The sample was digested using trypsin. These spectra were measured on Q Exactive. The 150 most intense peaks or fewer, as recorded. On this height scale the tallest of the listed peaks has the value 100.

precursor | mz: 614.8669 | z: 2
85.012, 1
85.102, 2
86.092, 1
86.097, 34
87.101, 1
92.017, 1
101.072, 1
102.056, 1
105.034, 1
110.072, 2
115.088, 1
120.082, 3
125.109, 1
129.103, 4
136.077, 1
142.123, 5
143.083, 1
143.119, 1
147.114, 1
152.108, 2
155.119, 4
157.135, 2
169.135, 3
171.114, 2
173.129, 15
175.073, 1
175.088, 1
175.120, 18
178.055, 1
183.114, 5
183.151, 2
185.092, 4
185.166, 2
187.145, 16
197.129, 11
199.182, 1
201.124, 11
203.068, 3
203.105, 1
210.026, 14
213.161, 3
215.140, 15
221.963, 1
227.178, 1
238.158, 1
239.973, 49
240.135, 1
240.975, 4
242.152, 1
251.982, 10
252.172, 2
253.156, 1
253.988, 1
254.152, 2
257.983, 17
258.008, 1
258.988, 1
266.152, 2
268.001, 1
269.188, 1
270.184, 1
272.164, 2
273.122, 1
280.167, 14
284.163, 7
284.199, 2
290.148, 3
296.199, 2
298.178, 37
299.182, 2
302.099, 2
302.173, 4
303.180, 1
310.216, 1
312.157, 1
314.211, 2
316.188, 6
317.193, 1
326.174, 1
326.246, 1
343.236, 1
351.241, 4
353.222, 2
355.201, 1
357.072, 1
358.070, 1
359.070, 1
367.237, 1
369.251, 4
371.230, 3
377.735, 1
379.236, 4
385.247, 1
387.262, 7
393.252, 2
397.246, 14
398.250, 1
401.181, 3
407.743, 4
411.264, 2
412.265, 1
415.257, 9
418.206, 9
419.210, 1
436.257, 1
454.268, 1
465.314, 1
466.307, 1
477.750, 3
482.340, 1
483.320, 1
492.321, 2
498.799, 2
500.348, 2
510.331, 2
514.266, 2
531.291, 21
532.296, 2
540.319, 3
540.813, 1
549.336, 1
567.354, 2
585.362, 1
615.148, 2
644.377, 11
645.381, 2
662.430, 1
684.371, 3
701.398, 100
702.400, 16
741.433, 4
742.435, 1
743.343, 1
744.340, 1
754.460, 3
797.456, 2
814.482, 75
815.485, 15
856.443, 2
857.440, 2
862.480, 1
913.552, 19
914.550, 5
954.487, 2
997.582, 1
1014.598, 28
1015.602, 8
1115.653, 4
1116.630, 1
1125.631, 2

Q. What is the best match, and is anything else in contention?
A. LTTVLGILQDR
Match probability: 99%

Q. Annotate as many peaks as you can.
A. L/I immonium at 86.097, L/I immonium M+1 at 87.101, Q immonium at 101.072, internal LG-CO at 143.119, internal LG at 171.114, internal TV-CO at 173.129, y1 at 175.120, internal TV-H2O at 183.114, internal TT-H2O at 185.092, internal VL-CO at 185.166, a2 at 187.145, b2-H2O at 197.129, internal IL-CO at 199.182, internal TV at 201.124, internal TT at 203.105, internal VL at 213.161, b2 at 215.140, internal IL at 227.178, internal LQ at 242.152, internal VLG at 270.184, y2-NH3 at 273.122, internal TTV-H2O at 284.163, internal LGI at 284.199, y2 at 290.148, internal TVL-H2O at 296.199, b3-H2O at 298.178, b3-H2O M+1 at 299.182, internal TTV at 302.173, internal TVL at 314.211, b3 at 316.188, b3 M+1 at 317.193, internal TVLG at 371.230, a4 at 387.262, b4-H2O at 397.246, b4-H2O M+1 at 398.250, y3-NH3 at 401.181, y7 2+ at 407.743, b4 at 415.257, y3 at 418.206, y3 M+1 at 419.210, y9-H2O 2+ at 498.799, b5-H2O at 510.331, y4-NH3 at 514.266, y4 at 531.291, y4 M+1 at 532.296, b6-H2O at 567.354, b6 at 585.362, y5 at 644.377, y5 M+1 at 645.381, y6-NH3 at 684.371, y6 at 701.398, y6 M+1 at 702.400, y7-NH3 at 797.456, y7 at 814.482, y7 M+1 at 815.485, y8 at 913.552, y8 M+1 at 914.550, y9-NH3 at 997.582, y9 at 1014.598, y9 M+1 at 1015.602, y10 at 1115.653